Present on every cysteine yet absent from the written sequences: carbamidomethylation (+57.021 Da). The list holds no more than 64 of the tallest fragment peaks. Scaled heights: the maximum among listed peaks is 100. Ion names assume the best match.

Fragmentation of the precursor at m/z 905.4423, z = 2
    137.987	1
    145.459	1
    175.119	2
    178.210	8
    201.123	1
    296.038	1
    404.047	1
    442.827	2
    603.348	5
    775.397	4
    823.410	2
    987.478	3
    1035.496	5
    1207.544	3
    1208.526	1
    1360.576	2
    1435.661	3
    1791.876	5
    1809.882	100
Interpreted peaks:
| m/z | ion |
|---|---|
| 175.119 | y1 |
| 603.348 | y5 |
| 775.397 | y7 |
| 823.410 | b7 |
| 987.478 | y9 |
| 1035.496 | b9 |
| 1207.544 | b11 |
| 1435.661 | b13 |
| 1809.882 | precursor |
Possible peptides:
  SSFTMIRPDGDVELSR - probable
Mods: none
Formula: C76H124N22O27S
Calculated monoisotopic mass: 1808.8727 Da
Precursor error: -1.5 ppm
Share of listed intensity explained: 84%
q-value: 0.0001
Protein match: NAD-dependent protein deacylase (LOC113503174, A0A7E5WJD7)
Position in protein: 181-196

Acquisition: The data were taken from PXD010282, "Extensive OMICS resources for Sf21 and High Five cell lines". Species in the dataset: Spodoptera frugiperda and Trichoplusia ni. Recorded for this sample: strain: High Five; material: cells; extract: tryptic peptides, high pH reversed-phase prefractionated; method: MaxQuant Andromeda peak list, HCD FTMS. Proteins were digested with trypsin. The peak lists were processed by MaxQuant, which moves fragments of known charge to their 1+ m/z.